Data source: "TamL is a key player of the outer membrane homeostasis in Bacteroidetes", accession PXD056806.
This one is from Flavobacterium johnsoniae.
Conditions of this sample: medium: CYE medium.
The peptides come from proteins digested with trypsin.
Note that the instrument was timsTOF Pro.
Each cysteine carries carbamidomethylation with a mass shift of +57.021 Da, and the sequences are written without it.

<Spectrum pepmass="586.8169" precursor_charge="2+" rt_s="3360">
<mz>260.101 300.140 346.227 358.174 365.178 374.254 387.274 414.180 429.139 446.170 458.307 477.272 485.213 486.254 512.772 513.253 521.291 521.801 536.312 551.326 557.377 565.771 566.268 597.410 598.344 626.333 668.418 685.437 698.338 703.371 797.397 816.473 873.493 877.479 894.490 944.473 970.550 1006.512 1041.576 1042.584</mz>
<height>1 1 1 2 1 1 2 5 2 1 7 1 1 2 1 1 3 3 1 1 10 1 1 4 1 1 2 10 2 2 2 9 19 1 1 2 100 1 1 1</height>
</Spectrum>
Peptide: MAPGMQVLVAR, 99%
PTMs: none; Monoisotopic mass: 1171.6206 Da; Precursor mass error: -1.1 ppm; Intensity explained: 81%; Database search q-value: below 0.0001; Neutral mass: 1171.619 Da
Matched peaks:
300.140  b3
414.180  internal PGMQ
458.307  y4
477.272  y9-NH3^2
521.291  y10^2
557.377  y5
626.333  internal PGMQVL
668.418  y6-NH3
685.437  y6
816.473  y7
873.493  y8
970.550  y9
1041.576  y10
1042.584  y10 13C